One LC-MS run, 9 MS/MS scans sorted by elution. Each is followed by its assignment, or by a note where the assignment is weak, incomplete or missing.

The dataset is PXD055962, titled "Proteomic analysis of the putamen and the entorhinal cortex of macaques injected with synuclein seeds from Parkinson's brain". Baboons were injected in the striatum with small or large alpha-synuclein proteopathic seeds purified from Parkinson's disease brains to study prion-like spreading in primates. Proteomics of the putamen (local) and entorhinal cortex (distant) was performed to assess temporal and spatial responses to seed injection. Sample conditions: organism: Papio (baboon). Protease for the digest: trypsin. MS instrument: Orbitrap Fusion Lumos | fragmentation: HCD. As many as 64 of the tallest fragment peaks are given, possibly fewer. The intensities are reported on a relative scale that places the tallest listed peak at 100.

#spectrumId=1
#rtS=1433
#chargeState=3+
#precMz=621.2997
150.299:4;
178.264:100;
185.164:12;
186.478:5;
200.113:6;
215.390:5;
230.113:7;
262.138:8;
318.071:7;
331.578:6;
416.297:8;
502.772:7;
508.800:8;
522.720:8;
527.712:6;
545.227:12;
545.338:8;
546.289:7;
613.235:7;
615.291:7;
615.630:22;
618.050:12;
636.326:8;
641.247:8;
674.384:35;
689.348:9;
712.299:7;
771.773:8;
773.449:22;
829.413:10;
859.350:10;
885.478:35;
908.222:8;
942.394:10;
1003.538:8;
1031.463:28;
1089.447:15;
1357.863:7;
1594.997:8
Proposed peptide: EQNRDSETEVEELRK 0.90
Molecular formula: C74H124N24O32 | Calculated monoisotopic mass: 1860.8813 Da | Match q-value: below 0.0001 | Precursor neutral mass: 1860.877 Da
Annotation:
- y3 +LRK, 416.297
- y4 +E, 545.338
- y5 +E, 674.384
- y6 +V, 773.449
- y8 +TE, 1003.538
- b7, 859.350
- b9 +TE, 1089.447
- b9(2+), 545.227
- b6-H2O, 712.299
- b8-H2O, 942.394
- a2, 230.113
- parent-H2O(3+), 615.291
- parent-NH3(3+), 615.630

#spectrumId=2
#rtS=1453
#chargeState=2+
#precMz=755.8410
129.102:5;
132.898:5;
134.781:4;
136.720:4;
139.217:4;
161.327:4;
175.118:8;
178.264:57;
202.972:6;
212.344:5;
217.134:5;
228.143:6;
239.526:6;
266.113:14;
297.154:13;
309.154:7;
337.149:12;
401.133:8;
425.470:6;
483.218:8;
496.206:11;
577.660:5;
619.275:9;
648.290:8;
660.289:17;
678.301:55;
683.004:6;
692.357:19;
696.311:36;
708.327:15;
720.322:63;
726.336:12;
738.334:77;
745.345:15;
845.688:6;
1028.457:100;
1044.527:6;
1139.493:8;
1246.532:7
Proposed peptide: EGPAQPGEPEAEGSR 0.90
Molecular formula: C61H95N19O26 | Calculated monoisotopic mass: 1509.6696 Da | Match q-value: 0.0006 | Precursor neutral mass: 1509.667 Da
Annotation:
- y1 +R, 175.118
- y6, 648.290
- y7 +P, 745.345
- y10 +PGE, 1028.457
- b5, 483.218
- y11-NH3, 1139.493
- b3-H2O, 266.113
- b4-H2O, 337.149
- b7-H2O, 619.275
- internal PAQ, 297.154

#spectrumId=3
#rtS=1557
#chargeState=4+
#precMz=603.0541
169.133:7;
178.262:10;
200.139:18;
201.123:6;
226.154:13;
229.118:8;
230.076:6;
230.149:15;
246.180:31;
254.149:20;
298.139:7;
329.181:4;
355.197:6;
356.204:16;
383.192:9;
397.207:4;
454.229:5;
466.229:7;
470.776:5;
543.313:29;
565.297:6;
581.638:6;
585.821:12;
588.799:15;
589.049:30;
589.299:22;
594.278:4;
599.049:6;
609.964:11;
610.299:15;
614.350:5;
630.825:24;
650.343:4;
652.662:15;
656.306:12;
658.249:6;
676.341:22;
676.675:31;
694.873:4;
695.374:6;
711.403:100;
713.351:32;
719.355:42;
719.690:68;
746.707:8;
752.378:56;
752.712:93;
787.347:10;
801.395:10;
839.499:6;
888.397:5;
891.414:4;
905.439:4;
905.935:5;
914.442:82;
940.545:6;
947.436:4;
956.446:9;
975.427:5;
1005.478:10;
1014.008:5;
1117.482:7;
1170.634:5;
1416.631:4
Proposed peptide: DDEILKVQTKEDGDVFMWLK 0.45; else GDRGNISTSSRPASTSGKSELSSK 0.05; else something else 0.50
Different peptides fit this precursor.
Precursor neutral mass: 2408.187 Da
Annotation, assuming the first:
- b10, 1170.634
- b10(2+), 585.821
- b11(2+) +E, 650.343
Another precursor seems to contribute: DNSTMGYM(+15.99)AAK (2+, m/z 602.75): b2 230.076, y6 656.306, y7 787.347, y8 888.397, y9 975.427

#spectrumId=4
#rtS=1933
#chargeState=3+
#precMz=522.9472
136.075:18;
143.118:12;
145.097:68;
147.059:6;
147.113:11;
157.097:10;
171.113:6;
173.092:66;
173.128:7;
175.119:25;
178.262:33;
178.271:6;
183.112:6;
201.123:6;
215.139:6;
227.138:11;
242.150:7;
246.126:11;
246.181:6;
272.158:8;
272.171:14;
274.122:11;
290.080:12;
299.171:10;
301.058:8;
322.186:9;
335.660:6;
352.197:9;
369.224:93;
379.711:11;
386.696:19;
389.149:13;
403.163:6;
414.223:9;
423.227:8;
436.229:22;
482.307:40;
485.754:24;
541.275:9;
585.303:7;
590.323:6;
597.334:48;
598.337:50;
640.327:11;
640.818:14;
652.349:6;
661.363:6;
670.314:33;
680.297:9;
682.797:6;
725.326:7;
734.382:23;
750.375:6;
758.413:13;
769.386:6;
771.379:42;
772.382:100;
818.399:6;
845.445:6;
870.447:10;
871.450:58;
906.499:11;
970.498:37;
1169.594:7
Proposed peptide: VGLQAQPM(+15.99)HTELVK 0.90
Molecular formula: C68H115N19O21S | Calculated monoisotopic mass: 1565.8236 Da | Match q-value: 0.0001 | Precursor neutral mass: 1565.820 Da
Annotation:
- y1 +K, 147.113
- y2 +V, 246.181
- y8, 970.498
- y8(2+), 485.754
- y10 +AQ, 1169.594
- y10(2+), 585.303
- y13(2+) +GLQ, 734.382
- b2 +VG, 157.097
- b6, 597.334
- y8-CH4SO, 906.499
- y9-NH3(2+), 541.275
- y11-H2O(2+), 640.327
- y11-NH3(2+), 640.818

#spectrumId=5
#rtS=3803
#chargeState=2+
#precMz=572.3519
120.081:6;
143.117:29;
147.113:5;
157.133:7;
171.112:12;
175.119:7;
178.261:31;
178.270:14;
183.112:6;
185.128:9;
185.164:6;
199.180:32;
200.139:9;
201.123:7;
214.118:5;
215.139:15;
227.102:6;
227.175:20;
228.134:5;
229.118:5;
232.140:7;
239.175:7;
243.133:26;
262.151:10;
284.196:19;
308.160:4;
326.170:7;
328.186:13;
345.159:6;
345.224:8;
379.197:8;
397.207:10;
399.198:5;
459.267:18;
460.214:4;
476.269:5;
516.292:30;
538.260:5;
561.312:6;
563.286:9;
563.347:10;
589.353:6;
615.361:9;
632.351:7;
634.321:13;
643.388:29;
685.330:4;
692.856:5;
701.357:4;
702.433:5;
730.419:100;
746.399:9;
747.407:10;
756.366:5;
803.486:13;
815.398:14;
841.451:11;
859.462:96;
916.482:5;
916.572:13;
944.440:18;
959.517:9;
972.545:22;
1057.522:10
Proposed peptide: QVITLLSELK 0.90
Molecular formula: C52H94N12O16 | Calculated monoisotopic mass: 1142.6911 Da | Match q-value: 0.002 | Precursor neutral mass: 1142.689 Da
Annotation:
- y1 +K, 147.113
- y4 +SEL, 476.269
- y5 +L, 589.353
- y6 +L, 702.433
- y7 +T, 803.486
- y8 +I, 916.572
- b2 +QV, 228.134
- a2, 200.139
- parent-H2O(2+), 563.347
Another precursor seems to contribute: GLIESALNLGR (2+, m/z 571.83): b2 171.112, y1 175.119, y2 232.140, b3 284.196, y3 345.224, y4 459.267, y6 643.388, y7 730.419, y8 859.462, y9 972.545

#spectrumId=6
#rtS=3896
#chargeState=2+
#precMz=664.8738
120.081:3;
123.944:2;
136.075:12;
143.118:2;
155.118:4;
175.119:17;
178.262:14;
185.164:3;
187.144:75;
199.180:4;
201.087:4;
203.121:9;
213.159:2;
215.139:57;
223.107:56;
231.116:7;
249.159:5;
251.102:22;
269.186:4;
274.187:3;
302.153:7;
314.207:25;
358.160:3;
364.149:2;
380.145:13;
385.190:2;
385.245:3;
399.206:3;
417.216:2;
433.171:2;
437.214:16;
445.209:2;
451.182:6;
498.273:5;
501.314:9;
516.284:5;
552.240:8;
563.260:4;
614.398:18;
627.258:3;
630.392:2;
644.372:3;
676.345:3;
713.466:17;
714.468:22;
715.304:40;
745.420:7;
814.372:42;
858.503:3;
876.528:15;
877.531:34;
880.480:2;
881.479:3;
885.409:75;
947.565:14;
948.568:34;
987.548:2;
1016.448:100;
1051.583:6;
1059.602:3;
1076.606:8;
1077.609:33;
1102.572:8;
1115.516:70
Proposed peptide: LLDELTLEGVAR 0.90
Molecular formula: C58H101N15O20 | Calculated monoisotopic mass: 1327.7347 Da | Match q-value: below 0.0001 | Precursor neutral mass: 1327.733 Da
Annotation:
- y1 +R, 175.119
- y6, 644.372
- y7 +T, 745.420
- y8 +L, 858.503
- y9 +E, 987.548
- y10 +D, 1102.572
- a2, 199.180
- a3, 314.207
Another precursor seems to contribute: SYEAYVLNIVR (2+, m/z 663.86): b2 251.102, y2 274.187, b3 380.145, b4 451.182, y4 501.314, y5 614.398, y6 713.466, y7 876.528, y8 947.565, y9 1076.606

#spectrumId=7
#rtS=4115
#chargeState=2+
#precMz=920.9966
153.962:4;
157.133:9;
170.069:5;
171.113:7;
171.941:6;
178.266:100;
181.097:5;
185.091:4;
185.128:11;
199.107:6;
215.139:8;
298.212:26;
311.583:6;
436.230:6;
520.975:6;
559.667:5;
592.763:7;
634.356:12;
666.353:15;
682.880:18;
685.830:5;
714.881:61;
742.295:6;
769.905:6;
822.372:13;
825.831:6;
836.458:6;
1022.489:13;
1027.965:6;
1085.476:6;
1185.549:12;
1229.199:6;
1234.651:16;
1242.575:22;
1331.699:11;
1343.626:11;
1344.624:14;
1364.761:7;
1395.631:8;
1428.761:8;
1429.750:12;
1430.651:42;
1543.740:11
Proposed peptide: TLPTPPPEVYPTM(+15.99)LLR 0.90
Molecular formula: C85H137N19O24S | Calculated monoisotopic mass: 1839.9805 Da | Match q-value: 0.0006 | Precursor neutral mass: 1839.979 Da
Annotation:
- y10, 1234.651
- y11 +P, 1331.699
- y11(2+), 666.353
- y12 +P, 1428.761
- y12(2+), 714.881
- b2 +TL, 215.139
- y11-CH4SO(2+), 634.356
- y12-CH4SO, 1364.761
- y12-CH4SO(2+), 682.880

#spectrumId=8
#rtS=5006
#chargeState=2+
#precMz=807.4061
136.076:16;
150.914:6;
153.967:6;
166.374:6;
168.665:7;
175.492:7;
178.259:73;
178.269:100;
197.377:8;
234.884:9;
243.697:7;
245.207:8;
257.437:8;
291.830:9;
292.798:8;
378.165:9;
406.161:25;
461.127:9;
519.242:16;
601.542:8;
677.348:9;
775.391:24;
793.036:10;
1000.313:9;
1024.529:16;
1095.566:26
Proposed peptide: (+42.01)-AEYLASIFGTEKDK 0.90
Molecular formula: C73H112N16O25 | Calculated monoisotopic mass: 1612.7985 Da | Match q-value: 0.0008 | Precursor neutral mass: 1612.798 Da
Annotation:
- y6, 677.348
- y9 +SIF, 1024.529
- y10 +A, 1095.566
- b3 +(+42.01)-AEY, 406.161
- b4 +L, 519.242
- a3, 378.165
- immonium Y, 136.076

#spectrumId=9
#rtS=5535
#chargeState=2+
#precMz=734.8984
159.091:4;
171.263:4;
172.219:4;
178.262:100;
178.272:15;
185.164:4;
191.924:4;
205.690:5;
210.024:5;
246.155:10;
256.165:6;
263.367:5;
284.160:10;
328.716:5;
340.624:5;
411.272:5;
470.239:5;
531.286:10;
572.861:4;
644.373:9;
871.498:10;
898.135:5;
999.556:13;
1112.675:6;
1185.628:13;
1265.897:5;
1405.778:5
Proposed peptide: ADKPWARLTPADK 0.90
Molecular formula: C66H105N19O19 | Calculated monoisotopic mass: 1467.7834 Da | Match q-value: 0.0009 | Precursor neutral mass: 1467.782 Da
Annotation:
- y5, 531.286
- y6 +L, 644.373
- y8 +AR, 871.498
- immonium W, 159.091